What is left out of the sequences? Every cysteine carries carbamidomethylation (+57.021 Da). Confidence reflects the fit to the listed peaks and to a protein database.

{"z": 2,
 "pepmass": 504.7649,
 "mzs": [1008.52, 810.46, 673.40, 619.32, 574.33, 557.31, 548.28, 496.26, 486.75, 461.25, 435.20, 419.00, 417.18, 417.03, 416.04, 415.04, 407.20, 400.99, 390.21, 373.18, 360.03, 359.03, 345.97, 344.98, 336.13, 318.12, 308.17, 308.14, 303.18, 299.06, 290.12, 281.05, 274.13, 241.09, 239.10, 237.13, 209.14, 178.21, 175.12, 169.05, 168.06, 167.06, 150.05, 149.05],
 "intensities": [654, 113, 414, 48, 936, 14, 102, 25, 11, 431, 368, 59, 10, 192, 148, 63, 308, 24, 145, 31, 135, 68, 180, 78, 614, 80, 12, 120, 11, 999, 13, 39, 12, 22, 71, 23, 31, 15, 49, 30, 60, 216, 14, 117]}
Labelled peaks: 574.33 (y5) | 1008.52 (precursor) | 336.13 (b3) | 461.25 (y4) | 673.40 (y6) | 435.20 (b4) | 407.20 (a4) | 390.21 (y3) | 308.14 (a3) | 810.46 (y7) | 548.28 (b5) | 318.12 (b3-H2O) | 175.12 (y1) | 619.32 (b6) | 373.18 (y3-NH3) | 209.14 (internal HV-CO) | 237.13 (internal HV) | 557.31 (y5-NH3) | 303.18 (y2) | 417.18 (b4-H2O)
Likeliest peptide: (pyro)-QSHVLASQR (0.99)
Explained intensity: 63%
Order taken from the database: Q1-S2

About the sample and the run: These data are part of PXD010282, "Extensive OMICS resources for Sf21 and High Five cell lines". Organisms in this study: Spodoptera frugiperda and Trichoplusia ni. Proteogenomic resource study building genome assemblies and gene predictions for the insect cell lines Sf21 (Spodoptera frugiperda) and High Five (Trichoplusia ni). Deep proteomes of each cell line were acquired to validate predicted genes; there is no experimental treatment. Sample details: strain: High Five; material: cells; extract: tryptic peptides, high pH reversed-phase prefractionated; method: MaxQuant Andromeda peak list, HCD FTMS. The proteins had been digested by trypsin. Multiply charged fragments may be listed at their singly charged m/z, since the data were charge-deconvoluted.